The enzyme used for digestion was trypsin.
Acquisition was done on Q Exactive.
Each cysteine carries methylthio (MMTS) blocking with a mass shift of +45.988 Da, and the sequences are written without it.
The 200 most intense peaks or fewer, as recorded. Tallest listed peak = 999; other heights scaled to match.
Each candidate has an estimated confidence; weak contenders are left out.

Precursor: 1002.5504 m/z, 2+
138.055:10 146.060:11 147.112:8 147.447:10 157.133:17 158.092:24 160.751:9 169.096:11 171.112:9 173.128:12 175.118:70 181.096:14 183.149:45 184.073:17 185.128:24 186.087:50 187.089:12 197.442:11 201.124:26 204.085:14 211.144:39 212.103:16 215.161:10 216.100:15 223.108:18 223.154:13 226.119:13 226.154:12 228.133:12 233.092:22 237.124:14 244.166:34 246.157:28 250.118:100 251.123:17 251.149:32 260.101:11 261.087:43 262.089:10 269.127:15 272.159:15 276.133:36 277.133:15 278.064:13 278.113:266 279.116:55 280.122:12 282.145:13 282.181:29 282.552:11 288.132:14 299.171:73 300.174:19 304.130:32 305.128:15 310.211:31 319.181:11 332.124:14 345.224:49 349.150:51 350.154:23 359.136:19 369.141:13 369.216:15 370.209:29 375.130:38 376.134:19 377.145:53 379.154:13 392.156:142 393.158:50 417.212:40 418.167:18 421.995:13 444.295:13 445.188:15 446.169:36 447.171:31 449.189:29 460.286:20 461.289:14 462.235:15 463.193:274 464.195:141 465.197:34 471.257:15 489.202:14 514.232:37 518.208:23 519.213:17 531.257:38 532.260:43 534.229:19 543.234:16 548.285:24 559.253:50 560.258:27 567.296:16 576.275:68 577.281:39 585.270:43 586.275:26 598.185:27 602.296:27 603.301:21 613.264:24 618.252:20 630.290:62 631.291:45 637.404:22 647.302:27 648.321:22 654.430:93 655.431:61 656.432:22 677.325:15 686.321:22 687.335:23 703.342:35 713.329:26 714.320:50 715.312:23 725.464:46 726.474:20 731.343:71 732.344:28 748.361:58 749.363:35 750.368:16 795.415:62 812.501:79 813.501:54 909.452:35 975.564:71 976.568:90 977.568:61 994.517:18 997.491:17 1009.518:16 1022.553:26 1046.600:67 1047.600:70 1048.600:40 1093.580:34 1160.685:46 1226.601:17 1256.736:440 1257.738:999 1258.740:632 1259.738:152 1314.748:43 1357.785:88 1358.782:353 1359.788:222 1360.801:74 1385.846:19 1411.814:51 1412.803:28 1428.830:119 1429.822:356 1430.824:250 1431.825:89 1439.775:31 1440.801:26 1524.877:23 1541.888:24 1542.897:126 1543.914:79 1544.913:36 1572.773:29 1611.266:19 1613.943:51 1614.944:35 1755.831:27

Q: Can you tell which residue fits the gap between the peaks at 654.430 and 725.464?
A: Here the gap is 71.034, a match for alanine (A) with its residue mass of 71.037.

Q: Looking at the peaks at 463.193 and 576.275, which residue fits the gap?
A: The residue matching the gap of 113.082 is leucine or isoleucine (L/I), residue mass 113.084.

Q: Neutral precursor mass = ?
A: Result 2003.086 Da; calc: (m/z − 1.00728) × 2.

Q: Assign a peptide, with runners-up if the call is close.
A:
* NYNALATPLAYSAPLVVAR (near certain)

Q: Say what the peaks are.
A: 175.118 (y1) | 246.157 (y2) | 345.224 (y3) | 444.295 (y4) | 654.430 (y6) | 725.464 (y7) | 812.501 (y8) | 975.564 (y9) | 1046.600 (y10) | 1256.736 (y12) | 1357.785 (y13) | 1428.830 (y14) | 1541.888 (y15) | 278.113 (b2) | 392.156 (b3) | 463.193 (b4) | 576.275 (b5) | 748.361 (b7) | 158.092 (y1-NH3) | 637.404 (y6-NH3) | 1524.877 (y15-NH3) | 260.101 (b2-H2O) | 261.087 (b2-NH3) | 375.130 (b3-NH3) | 445.188 (b4-H2O) | 446.169 (b4-NH3) | 559.253 (b5-NH3) | 630.290 (b6-NH3) | 731.343 (b7-NH3) | 250.118 (a2) | 548.285 (a5) | 282.181 (internal PLA) | 299.171 (internal NAL) | 310.211 (internal PLV) | 349.150 (internal YNA) | 370.209 (internal NALA) | 462.235 (internal YNAL) | 251.123 (a2 M+1) | 262.089 (b2-NH3 M+1) | 279.116 (b2 M+1) | 280.122 (b2 M+2) | 300.174 (internal NAL M+1) | 350.154 (internal YNA M+1) | 376.134 (b3-NH3 M+1) | 393.158 (b3 M+1) | 464.195 (b4 M+1) | 465.197 (b4 M+2) | 560.258 (b5-NH3 M+1) | 577.281 (b5 M+1) | 631.291 (b6-NH3 M+1) | 655.431 (y6 M+1) | 656.432 (y6 M+2) | 726.474 (y7 M+1) | 732.344 (b7-NH3 M+1) | 749.363 (b7 M+1) | 750.368 (b7 M+2) | 813.501 (y8 M+1) | 1047.600 (y10 M+1) | 1048.600 (y10 M+2)

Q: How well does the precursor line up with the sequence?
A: The theoretical m/z is 1002.5493, which gives an error of +1.1 ppm.

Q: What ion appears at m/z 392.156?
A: m/z: 392.156 | Ion: b3 | Description: the first 3 residues (NYN), charge 1+